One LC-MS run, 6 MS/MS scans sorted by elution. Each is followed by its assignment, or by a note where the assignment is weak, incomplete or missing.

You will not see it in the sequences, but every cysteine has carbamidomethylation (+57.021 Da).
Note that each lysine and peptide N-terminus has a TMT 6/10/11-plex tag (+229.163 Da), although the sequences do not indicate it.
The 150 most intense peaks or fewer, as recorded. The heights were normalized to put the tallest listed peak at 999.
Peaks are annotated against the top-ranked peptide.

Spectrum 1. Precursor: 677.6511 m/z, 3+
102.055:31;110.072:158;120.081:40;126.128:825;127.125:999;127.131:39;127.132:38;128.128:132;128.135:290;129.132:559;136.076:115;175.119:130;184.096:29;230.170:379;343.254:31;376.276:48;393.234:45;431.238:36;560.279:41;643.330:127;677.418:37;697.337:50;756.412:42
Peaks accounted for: y1 +R 175.119; y3 +QQ 431.238; y4 +E 560.279; y5 +H 697.337; b1 +Y 393.234; b3 +YS 643.330; b4 +L 756.412; E immonium 102.055; H immonium 110.072; Y immonium 136.076; whole tag 230.170; reporter 126.128; reporter 127.125; reporter 127.131; reporter 127.132; reporter 128.128; reporter 128.135; reporter 129.132
Leading candidate: YYSLTEMTDHEQQR at M+1 (prob. 99%)
Modified residues: only the fixed ones; Matched intensity: 96%; Cleavages seen: 7 of 13; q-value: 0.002; Precursor neutral mass: 2029.931 Da (M+1 peak); Residues whose order the peaks leave open: Y2-S3, T5-D9

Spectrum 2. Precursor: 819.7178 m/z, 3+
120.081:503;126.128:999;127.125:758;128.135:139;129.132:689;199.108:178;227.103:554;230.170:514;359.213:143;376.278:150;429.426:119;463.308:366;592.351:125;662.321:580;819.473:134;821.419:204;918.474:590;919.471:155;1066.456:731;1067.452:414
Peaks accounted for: y1 +K 376.278; y2 +S 463.308; y3 +E 592.351; y5 +ND 821.419; y6 +P 918.474; b1 +E 359.213; b4 +SSE 662.321; b8 1066.456; internal PE-CO 199.108; internal PE 227.103; F immonium 120.081; whole tag 230.170; reporter 126.128; reporter 127.125; reporter 128.135; reporter 129.132; y6 13C 919.471; b8 13C 1067.452
Leading candidate: ESSEMGTDFPEVPNDESK at M+1 (prob. 90%)
Modified residues: only the fixed ones; Matched intensity: 97%; Cleavages seen: 8 of 17; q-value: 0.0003; Precursor neutral mass: 2456.132 Da (M+1 peak); Residues whose order the peaks leave open: S2-E4, M5-D8, F9-V12, N14-D15

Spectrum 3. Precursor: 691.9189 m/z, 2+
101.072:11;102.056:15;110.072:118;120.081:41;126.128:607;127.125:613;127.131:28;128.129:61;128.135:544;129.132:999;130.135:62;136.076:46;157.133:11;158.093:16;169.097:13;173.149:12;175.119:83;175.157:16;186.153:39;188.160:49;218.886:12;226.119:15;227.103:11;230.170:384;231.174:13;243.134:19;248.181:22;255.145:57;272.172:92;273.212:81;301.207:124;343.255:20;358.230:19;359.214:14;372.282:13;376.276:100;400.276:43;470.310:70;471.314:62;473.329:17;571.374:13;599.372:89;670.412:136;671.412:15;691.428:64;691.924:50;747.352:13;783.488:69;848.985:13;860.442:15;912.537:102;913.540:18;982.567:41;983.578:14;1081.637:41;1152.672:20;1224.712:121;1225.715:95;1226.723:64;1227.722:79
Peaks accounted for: y1 +R 175.119; y2 +P 272.172; y4 +VV 470.310; y9 982.567; y10 +V 1081.637; b1 +A 301.207; b2 +V 400.276; b4 +AQ 599.372; b5 +A 670.412; b6 +L 783.488; b7 +E 912.537; y1-NH3 158.093; y2-NH3 255.145; a1 273.212; a2 372.282; a4 571.374; internal LE 243.134; Q immonium 101.072; E immonium 102.056; whole tag 230.170; reporter 126.128; reporter 127.125; reporter 127.131; reporter 128.129; reporter 128.135; reporter 129.132; reporter 130.135; whole tag 13C 231.174; b5 13C 671.412; b7 13C 913.540; y9 13C 983.578
Leading candidate: AVAQALEVVPR at M+1 (prob. 99%)
Modified residues: only the fixed ones; Matched intensity: 79%; Cleavages seen: 8 of 10; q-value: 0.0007; Precursor neutral mass: 1381.823 Da (M+1 peak); Residues whose order the peaks leave open: A3-Q4

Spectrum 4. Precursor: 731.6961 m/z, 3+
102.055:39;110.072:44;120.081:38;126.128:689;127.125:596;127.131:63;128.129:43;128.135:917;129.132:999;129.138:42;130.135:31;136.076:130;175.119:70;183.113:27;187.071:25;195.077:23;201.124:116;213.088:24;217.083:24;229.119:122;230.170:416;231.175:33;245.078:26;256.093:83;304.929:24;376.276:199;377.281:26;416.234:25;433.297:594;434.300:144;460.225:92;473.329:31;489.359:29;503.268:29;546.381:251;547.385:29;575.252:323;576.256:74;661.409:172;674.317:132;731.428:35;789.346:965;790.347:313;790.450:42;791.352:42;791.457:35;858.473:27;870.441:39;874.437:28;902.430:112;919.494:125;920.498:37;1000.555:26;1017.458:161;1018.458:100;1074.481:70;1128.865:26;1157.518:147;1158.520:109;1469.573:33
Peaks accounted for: y1 +K 376.276; y2 +G 433.297; y3 +L 546.381; y4 +D 661.409; y5 +E 790.450; y6 +E 919.494; b2 +DD 460.225; b3 +D 575.252; b4 +V 674.317; b5 +D 789.346; b6 +I 902.430; b7 +D 1017.458; b8 +G 1074.481; y7-H2O 1000.555; b9-H2O 1157.518; a6 874.437; internal TV-H2O 183.113; internal TV 201.124; internal ED-CO 217.083; internal DI 229.119; internal ED 245.078; E immonium 102.055; whole tag 230.170; reporter 126.128; reporter 127.125; reporter 127.131; reporter 128.129; reporter 128.135; reporter 129.132; reporter 129.138; reporter 130.135; whole tag 13C 231.175; y1 13C 377.281; y2 13C 434.300; y3 13C 547.385; b3 13C 576.256; b5 13C 790.347; b5 13C2 791.352; y5 13C 791.457; y6 13C 920.498; b7 13C 1018.458; b9-H2O 13C 1158.520
Leading candidate: DDDVDIDGTVEEDLGK (prob. 99%)
Modified residues: only the fixed ones; Matched intensity: 92%; Cleavages seen: 13 of 15; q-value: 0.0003; Precursor neutral mass: 2192.066 Da; Cleavage: one end was not made by the enzyme; Residues whose order the peaks leave open: D1-D2, T9-V10

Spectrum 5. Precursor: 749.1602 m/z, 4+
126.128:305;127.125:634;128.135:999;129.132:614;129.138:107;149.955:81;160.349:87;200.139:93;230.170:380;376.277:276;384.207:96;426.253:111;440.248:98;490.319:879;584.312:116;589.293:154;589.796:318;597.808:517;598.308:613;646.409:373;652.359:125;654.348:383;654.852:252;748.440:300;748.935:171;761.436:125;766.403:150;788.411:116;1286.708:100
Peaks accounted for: y1 +K 376.277; y2 +N 490.319; y4 +GV 646.409; y5 +D 761.436; b4 652.359; b5 +N 766.403; b6²⁺ +I 440.248; b9²⁺ +SNN 597.808; b10²⁺ +L 654.348; b9-NH3²⁺ 589.293; whole tag 230.170; reporter 126.128; reporter 127.125; reporter 128.135; reporter 129.132; reporter 129.138; b9-NH3²⁺ 13C 589.796; b9²⁺ 13C 598.308; b10²⁺ 13C 654.852
Leading candidate: GHLDNISNNLLIGAVNIENDGVNK at M+2 (prob. 85%)
Modified residues: only the fixed ones; Matched intensity: 85%; Cleavages seen: 9 of 23; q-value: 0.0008; Precursor neutral mass: 2992.612 Da (M+2 peak); Residues whose order the peaks leave open: G1-D4, S7-N9, L11-N19, G21-V22

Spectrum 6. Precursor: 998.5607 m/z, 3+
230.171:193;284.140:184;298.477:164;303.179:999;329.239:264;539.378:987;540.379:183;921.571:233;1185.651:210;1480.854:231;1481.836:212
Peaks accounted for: y2 +QR 303.179; y11 1185.651; y14 +PVV 1480.854; b1 +V 329.239; b3 +PI 539.378; b6 +PWV 921.571; internal PW 284.140; whole tag 230.171; b3 13C 540.379
Leading candidate: VPIPWVSGTSASTPVVGGILSLINDQR at M+1 (prob. 60%)
Precursor neutral mass: 2992.660 Da (M+1 peak)

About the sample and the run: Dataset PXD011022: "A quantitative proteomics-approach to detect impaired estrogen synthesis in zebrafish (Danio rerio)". The sample comes from Danio rerio. Experimental condition: material: testis; time: 21 days exposure. Protease for the digest: trypsin. Measured on Q Exactive.